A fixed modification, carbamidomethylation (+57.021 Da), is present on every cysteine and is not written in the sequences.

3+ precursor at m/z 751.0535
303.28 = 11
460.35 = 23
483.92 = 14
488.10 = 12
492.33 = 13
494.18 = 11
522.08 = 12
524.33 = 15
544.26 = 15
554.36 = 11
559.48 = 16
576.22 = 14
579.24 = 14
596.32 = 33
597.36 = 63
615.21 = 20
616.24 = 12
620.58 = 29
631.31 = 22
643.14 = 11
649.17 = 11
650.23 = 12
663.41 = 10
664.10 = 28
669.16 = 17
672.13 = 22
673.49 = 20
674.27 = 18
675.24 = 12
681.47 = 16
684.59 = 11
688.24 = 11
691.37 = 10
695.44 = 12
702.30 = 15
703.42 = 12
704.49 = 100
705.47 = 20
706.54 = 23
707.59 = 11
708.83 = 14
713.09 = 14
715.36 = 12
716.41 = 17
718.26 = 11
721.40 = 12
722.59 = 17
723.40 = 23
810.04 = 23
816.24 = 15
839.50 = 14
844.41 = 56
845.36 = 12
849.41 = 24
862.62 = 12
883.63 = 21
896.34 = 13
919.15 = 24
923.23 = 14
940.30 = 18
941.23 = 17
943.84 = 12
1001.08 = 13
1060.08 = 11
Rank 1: [+42.0106]-TDIDGSNVPAPTNAALIVSPEK (fairly high)
Chemical formula: C97H159N25O36 | Mass error: +0.3 ppm | Protein match: MSP domain-containing protein (TCDM_13989, V5BI56) | Residues: 2-23 | Species: Trypanosoma cruzi | Measured neutral mass: 2250.139 Da
Matched peaks: 460.35 -> y4, 544.26 -> b5, 559.48 -> y5, 620.58 -> y12^2, 631.31 -> b6, 704.49 -> y14^2, 844.41 -> b8, 845.36 -> b8 isotope, 940.30 -> b19^2 or y19^2

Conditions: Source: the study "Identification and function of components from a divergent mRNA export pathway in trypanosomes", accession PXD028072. The sample was sourced from Trypanosoma cruzi Dm28c. Conditions of this sample: strain: Dm28c; genotype: wild type. The digest was prepared with trypsin. Acquisition instrument: LTQ Orbitrap XL ETD. Low-resolution MS/MS; allow 0.5 m/z on fragment masses.